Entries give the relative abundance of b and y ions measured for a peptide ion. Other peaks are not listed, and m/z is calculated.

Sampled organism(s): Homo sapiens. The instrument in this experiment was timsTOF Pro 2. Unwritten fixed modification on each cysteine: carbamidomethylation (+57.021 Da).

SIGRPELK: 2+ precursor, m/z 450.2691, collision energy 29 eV
699.415   100 y6
640.341   53 b6
414.246   36 b4
812.499   22 y7
486.292   20 y4
260.197   15 y2
511.299   15 b5
642.393   14 y5
753.425   13 b7

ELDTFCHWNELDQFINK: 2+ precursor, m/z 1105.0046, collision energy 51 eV
521.308   100 y4
1006.520   74 y8
903.367   73 b7
766.308   71 b6
649.367   65 y5
1120.563   50 y9
374.240   48 y3
877.478   43 y7
1332.531   22 b10

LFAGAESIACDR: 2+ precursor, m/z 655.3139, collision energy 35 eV
850.372   100 y7
460.255   98 b5
521.214   91 y4
634.298   81 y5
261.160   73 b2
978.431   73 y9
721.330   51 y6
1196.536   45 y11
921.409   42 y8
1049.468   40 y10
1135.509   38 b11
676.330   35 b7
450.177   32 y3

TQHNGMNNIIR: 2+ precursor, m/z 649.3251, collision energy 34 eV
931.478   100 y8
817.435   94 y7
367.172   86 b3
481.215   65 b4
515.330   55 y4
1068.537   55 y9
760.413   46 y6
401.287   20 y3
1010.447   5 b9

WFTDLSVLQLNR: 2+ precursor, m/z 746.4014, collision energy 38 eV
829.489   100 y7
643.389   98 y5
1057.600   67 y9
1158.648   66 y10
289.162   60 y2
334.155   60 b2
742.457   48 y6
1305.716   45 y11
402.246   45 y3
435.203   41 b3
550.230   39 b4
942.573   34 y8
663.314   33 b5
530.305   29 y4

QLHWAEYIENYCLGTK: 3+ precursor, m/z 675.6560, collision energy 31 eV
741.360   100 y6
418.266   79 y4
578.297   66 y5
928.431   56 b7
855.403   52 y7
1097.530   52 y9
383.188   49 b6²⁺
630.800   47 y10²⁺
1041.515   45 b8
984.445   41 y8
305.182   35 y3
636.325   34 b5
765.368   11 b6

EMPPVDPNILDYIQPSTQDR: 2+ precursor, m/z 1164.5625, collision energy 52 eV
669.291   100 b6
993.471   56 b9
831.396   45 y7
703.337   38 y6
1335.654   32 y11
1106.555   27 b10
880.387   22 b8
1107.543   17 y9
1384.645   8 b12

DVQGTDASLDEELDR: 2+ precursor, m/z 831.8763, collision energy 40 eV
1002.437   100 b10
976.458   76 y8
400.183   67 b4
776.342   54 y6
501.230   48 b5
1320.591   48 y12
343.161   47 b3
532.273   38 y4
290.146   36 y2
1047.495   36 y9
661.315   33 y5
403.230   30 y3
687.294   30 b7
889.426   26 y7
1263.570   22 y11
774.326   20 b8
616.257   14 b6
1162.522   4 y10

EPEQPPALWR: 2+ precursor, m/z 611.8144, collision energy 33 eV
739.425   100 y6
642.372   33 y5
867.484   29 y7
545.319   24 y4
996.526   23 y8
361.198   22 y2
474.282   16 y3

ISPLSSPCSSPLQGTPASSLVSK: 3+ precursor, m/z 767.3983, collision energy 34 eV
394.729   100 y8²⁺
537.793   99 y11²⁺
889.499   98 y9
642.862   93 y13²⁺
901.951   81 y18²⁺
788.451   75 y8
858.435   67 y17²⁺
620.361   67 y6
946.520   67 y10
298.176   63 b3
691.398   62 y7
929.440   52 b9
585.324   50 b6
1226.609   46 b12
686.378   44 y14²⁺
1512.736   42 b15
1016.472   41 b10
1187.663   35 y12
1074.579   22 y11

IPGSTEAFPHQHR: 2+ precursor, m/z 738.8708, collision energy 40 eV
312.178   100 y2
355.198   61 b4
456.245   58 b5
803.393   50 b8
892.454   40 y7
674.348   40 y5
1209.576   36 y10
1021.496   35 y8
1122.544   30 y9
440.236   28 y3
821.417   23 y6
1266.597   21 y11